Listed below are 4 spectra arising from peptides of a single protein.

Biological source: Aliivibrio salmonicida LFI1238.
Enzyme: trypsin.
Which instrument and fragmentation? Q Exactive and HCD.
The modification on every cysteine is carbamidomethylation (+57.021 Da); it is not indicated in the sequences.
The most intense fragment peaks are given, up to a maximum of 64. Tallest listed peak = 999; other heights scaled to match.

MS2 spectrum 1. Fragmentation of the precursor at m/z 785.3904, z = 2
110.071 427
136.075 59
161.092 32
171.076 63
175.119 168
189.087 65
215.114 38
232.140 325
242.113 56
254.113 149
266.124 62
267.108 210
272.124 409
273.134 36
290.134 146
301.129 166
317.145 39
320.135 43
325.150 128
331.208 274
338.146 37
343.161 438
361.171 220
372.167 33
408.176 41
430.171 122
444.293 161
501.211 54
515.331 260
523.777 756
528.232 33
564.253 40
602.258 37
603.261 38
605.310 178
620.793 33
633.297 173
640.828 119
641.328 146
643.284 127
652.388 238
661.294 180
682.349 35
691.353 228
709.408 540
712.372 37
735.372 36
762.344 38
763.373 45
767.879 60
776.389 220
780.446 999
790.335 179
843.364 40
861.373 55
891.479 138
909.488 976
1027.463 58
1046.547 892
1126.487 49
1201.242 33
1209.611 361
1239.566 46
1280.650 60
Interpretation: TSTAYHEAGHAIVGR 0.99
Fragment annotation:
110.071,imm. H
136.075,imm. Y
161.092,a2
171.076,b2-H2O
175.119,y1
189.087,b2
215.114,y2-NH3
232.140,y2
266.124,internal-AGH
267.108,internal-HE
272.124,b3-H2O
273.134,internal-YH-CO
290.134,b3
301.129,internal-YH
320.135,internal-HEA-H2O
331.208,y3
338.146,internal-HEA
343.161,b4-H2O
361.171,b4
372.167,internal-AYH
430.171,internal-YHE
444.293,y4
501.211,internal-AYHE
515.331,y5
523.777,y10²⁺
528.232,b10²⁺
605.310,y11²⁺
633.297,a6
640.828,y12²⁺
641.328,y12²⁺ iso1
643.284,b6-H2O
652.388,y6
661.294,b6
682.349,y13-H2O²⁺
691.353,y13²⁺
709.408,y7
762.344,a7
776.389,precursor-H2O²⁺
780.446,y8
790.335,b7
843.364,b8-H2O
861.373,b8
891.479,y9-H2O
909.488,y9
1046.547,y10
1126.487,b11
1209.611,y11
1239.566,b12
1280.650,y12

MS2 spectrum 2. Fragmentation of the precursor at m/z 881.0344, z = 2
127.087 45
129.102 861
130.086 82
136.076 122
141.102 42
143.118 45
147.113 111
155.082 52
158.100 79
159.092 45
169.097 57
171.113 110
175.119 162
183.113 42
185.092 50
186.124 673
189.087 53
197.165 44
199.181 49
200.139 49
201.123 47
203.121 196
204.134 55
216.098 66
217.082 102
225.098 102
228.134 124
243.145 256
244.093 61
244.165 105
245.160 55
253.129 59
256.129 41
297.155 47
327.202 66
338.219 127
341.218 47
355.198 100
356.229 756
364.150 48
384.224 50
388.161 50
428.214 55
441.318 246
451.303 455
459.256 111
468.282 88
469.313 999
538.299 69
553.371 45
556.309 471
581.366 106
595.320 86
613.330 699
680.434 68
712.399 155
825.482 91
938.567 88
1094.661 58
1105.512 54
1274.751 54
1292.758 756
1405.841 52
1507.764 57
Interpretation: LGGKIPTGVLLVGPPGTGK 0.99
Fragment annotation:
127.087,internal-GP-CO
129.102,y1-H2O
130.086,y1-NH3
143.118,a2
147.113,y1
155.082,internal-GP
171.113,b2
186.124,y2-H2O
200.139,a3
204.134,y2
216.098,internal-GTG
228.134,b3
243.145,internal-GGK
256.129,internal-PTG
338.219,b4-H2O
355.198,internal-PTGV
356.229,b4
441.318,a5
451.303,b5-H2O
459.256,y5
468.282,internal-PTGVL
469.313,b5
538.299,y6-H2O
556.309,y6
581.366,internal-PTGVLL
595.320,y7-H2O
613.330,y7
712.399,y8
825.482,y9
938.567,y10
1094.661,y12
1274.751,y14-H2O
1292.758,y14
1405.841,y15

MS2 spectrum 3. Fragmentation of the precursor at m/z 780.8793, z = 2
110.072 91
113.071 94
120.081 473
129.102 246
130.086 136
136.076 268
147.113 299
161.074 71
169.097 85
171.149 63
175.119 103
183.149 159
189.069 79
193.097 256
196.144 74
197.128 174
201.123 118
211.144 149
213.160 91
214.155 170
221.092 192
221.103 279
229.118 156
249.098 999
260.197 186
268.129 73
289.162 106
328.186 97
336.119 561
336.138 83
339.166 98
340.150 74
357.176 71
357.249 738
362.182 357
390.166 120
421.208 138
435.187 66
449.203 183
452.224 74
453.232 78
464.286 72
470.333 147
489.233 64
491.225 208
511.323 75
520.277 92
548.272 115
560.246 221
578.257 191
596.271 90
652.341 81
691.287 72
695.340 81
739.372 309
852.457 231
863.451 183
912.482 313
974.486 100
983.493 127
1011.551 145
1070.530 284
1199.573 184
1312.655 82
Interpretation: [-17.0265]-QHLESMISSLYGGR 0.99
Fragment annotation:
110.072,imm. H
136.076,imm. Y
175.119,y1
221.103,a2
249.098,b2
289.162,y3
362.182,b3
421.208,internal-SLYG
452.224,y4
491.225,b4
560.246,b5-H2O
578.257,b5
652.341,y6
691.287,b6-H2O
739.372,y7
852.457,y8
983.493,y9
1070.530,y10
1199.573,y11
1312.655,y12
Likely also present: GYDLVVPSTYFVAK [z=2] - y1 147.113, b2 221.092, b3 336.119, b4 449.203, y4 464.286, b5 548.272, y8 912.482, y9 1011.551

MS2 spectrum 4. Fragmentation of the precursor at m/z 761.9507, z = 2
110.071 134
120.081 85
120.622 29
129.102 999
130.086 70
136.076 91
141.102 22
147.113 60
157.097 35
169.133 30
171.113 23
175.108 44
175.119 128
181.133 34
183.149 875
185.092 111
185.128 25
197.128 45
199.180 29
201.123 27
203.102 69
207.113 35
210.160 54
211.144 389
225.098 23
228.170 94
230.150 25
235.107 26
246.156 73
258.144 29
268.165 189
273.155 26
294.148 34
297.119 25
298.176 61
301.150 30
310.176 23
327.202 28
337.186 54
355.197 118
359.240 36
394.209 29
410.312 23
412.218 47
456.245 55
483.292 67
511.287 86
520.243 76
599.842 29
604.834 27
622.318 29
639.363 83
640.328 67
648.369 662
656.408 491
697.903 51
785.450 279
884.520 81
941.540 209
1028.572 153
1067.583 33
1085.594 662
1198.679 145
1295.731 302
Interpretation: KVPLGSGVEPSLIAR 0.99
Fragment annotation:
129.102,internal-GV-CO
157.097,internal-GV
169.133,internal-VP-CO
171.113,internal-LG
175.119,y1
185.092,internal-PS
185.128,internal-IA
197.128,internal-VP
201.123,internal-SL
210.160,b2-H2O
211.144,b2-NH3
228.170,b2
246.156,y2
258.144,internal-LGS
268.165,internal-PLG
298.176,internal-PSL
301.150,internal-GSGV
355.197,internal-PLGS
359.240,y3
412.218,internal-PLGSG
511.287,internal-PLGSGV
599.842,y12²⁺
639.363,y13-H2O²⁺
648.369,y13²⁺
656.408,y6
697.903,y14²⁺
785.450,y7
884.520,y8
941.540,y9
1028.572,y10
1067.583,y11-H2O
1085.594,y11
1198.679,y12
1295.731,y13

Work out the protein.
ATP-dependent zinc metalloprotease FtsH (hflB, B6END6).

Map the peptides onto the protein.
LGGKIPTGVLLVGPPGTGK (181-199), KVPLGSGVEPSLIAR (338-352), TSTAYHEAGHAIVGR (410-424), QHLESMISSLYGGR (461-474).

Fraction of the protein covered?
10% (63 of 660 residues).